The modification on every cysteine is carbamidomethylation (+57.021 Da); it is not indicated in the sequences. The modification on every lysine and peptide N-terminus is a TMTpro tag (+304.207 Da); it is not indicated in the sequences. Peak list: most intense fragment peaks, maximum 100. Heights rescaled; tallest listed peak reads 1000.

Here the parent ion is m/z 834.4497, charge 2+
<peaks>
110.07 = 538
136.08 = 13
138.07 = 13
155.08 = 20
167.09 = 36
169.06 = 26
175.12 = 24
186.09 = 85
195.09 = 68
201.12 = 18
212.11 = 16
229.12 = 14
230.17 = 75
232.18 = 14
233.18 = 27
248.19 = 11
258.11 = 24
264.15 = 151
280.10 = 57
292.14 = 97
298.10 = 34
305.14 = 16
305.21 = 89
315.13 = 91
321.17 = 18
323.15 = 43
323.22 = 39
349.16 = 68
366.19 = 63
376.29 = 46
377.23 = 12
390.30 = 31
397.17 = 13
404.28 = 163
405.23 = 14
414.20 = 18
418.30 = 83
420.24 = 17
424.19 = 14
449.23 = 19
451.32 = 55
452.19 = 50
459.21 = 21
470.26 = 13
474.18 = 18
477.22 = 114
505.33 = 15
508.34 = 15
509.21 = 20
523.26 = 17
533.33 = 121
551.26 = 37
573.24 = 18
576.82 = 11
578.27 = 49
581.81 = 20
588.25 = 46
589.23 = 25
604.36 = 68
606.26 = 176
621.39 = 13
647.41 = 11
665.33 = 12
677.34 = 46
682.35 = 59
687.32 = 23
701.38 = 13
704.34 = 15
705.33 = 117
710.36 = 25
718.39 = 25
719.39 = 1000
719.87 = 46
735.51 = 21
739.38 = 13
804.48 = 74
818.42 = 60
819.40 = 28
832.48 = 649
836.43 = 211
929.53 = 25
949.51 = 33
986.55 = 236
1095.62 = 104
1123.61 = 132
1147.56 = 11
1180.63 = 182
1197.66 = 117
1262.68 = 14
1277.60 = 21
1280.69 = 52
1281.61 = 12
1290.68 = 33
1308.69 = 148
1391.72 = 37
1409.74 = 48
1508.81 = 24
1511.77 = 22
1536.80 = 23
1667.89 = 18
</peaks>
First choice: VEADIPGHGQEVL (prob. 0.99)
Modifications: only the fixed ones
Elemental formula: C67[13C]7H119N17[15N]2O24
Precursor error: -0.1 ppm
Share of listed intensity explained: 75%
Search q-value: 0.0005
From protein: Myoglobin (MB, P02144)
Measured neutral mass: 1666.885 Da
Termini: one end was not made by the enzyme
Stretches of unproven order: E11-V12
Labelled peaks:
b4	719.39
b5	832.48
H immonium	110.07
b7	986.55
y8	836.43
b9	1180.63
int. PGHGQE	606.26
b1	404.28
b10	1308.69
b8	1123.61
b2	533.33
int. PGHGQ	477.22
a8	1095.62
int. PGH	292.14
int. GQE	315.13
whole tag	305.21
int. GQ	186.09
a5	804.48
b3	604.36
int. PGHG	349.16
int. GH	195.09
y8-H2O	818.42
y6	682.35
a10	1280.69
int. HGQE	452.19
a1	376.29
int. HGQ	323.15
int. GH-CO	167.09
y9	949.51
b10-H2O	1290.68
y8-NH3	819.40
b11-H2O^2	710.36
b6	929.53
int. QE	258.11
a12	1508.81
b12	1536.80
b9-H2O^2	581.81
int. PG	155.08
int. GQEV	414.20
parent	1667.89
int. DI-CO	201.12
a2	505.33
int. DI	229.12
int. IPGH	405.23
b4-H2O	701.38
y4-H2O	470.26
y7	739.38
y6-NH3	665.33

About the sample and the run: Derived from Homo sapiens. The digest was prepared with trypsin. These spectra were measured on Q Exactive HF-X. Charge deconvolution was applied to those fragments whose charge was readable.